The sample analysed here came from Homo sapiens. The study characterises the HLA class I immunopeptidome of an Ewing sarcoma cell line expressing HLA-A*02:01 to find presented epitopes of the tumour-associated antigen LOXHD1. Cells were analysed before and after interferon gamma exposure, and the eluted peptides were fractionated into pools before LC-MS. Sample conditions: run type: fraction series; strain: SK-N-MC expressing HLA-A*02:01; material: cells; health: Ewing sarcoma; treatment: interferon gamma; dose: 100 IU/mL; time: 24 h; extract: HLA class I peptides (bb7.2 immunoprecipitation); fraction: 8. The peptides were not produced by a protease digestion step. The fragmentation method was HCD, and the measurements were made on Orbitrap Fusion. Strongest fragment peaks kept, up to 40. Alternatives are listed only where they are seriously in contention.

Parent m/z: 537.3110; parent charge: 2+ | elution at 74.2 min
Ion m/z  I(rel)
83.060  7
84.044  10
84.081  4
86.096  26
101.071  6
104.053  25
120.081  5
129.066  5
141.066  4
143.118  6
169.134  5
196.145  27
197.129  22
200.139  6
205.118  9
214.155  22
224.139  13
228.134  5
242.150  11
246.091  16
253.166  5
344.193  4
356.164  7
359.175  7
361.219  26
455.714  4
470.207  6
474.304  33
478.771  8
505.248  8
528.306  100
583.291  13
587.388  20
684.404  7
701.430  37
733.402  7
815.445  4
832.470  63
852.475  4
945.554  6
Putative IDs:
1. QLMNLIRSV (prob. 0.99)
PTMs: none
Calculated mass: 1072.6063 Da
Mass error: +1.1 ppm
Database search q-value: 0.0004
Protein: Immediate early response 3-interacting protein 1 (IER3IP1, Q9Y5U9)
Organism: Homo sapiens
Measured neutral mass: 1072.607 Da
Order not shown by the fragments: none
Labelled peaks:
* 84.044 = Imm-Q-NH3
* 86.096 = Imm-L/I
* 101.071 = a1
* 104.053 = Imm-M
* 200.139 = int. NL-CO
* 205.118 = y2
* 214.155 = a2
* 224.139 = b2-H2O
* 228.134 = int. NL
* 242.150 = b2
* 246.091 = int. MN
* 344.193 = y3-NH3
* 356.164 = b3-NH3
* 359.175 = int. LMN
* 361.219 = y3
* 470.207 = b4-NH3
* 474.304 = y4
* 478.771 = b8(2+)
* 528.306 = precursor-H2O(2+)
* 583.291 = b5-NH3
* 587.388 = y5
* 684.404 = y6-NH3
* 701.430 = y6
* 815.445 = y7-NH3
* 832.470 = y7
* 852.475 = b7-NH3
* 945.554 = y8